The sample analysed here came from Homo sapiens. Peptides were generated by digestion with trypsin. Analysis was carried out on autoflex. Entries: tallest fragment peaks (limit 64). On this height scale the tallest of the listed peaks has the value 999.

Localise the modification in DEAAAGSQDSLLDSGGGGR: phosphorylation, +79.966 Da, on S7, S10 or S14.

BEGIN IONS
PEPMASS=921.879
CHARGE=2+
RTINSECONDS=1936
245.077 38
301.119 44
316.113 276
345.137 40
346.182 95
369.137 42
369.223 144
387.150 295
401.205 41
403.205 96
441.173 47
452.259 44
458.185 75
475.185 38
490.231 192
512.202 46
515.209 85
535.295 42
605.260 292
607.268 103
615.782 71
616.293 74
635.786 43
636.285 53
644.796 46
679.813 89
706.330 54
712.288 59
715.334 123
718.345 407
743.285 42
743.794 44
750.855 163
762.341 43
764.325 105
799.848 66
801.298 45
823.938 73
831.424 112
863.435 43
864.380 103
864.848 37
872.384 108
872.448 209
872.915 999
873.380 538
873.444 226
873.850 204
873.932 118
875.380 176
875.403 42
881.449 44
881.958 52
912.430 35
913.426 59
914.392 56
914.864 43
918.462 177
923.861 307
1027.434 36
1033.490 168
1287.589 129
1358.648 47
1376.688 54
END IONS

Answer: S7 (DEAAAGS[+79.9663]QDSLLDSGGGGR). Take y10 at 918.462 and y11 at 1033.490: this evidence fits S7 and not S10. For y6 at 490.231, y7 at 605.260 and y8 at 718.345, S7 gives a match and placement on S14 gives none.

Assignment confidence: very strong
Peak assignments:
  245.077 b2
  316.113 b3
  346.182 y4
  369.137 b4-H2O
  387.150 b4
  403.205 y5
  458.185 b5
  490.231 y6
  515.209 b6
  605.260 y7
  615.782 y13-H3PO4 2+
  679.813 y15-H3PO4 2+
  712.288 b8-H3PO4
  715.334 y16-H3PO4 2+
  718.345 y8
  750.855 y17-H3PO4 2+
  764.325 y16 2+
  799.848 y17 2+
  831.424 y9
  918.462 y10
  1027.434 b11-H3PO4
  1033.490 y11
  1287.589 y14-H3PO4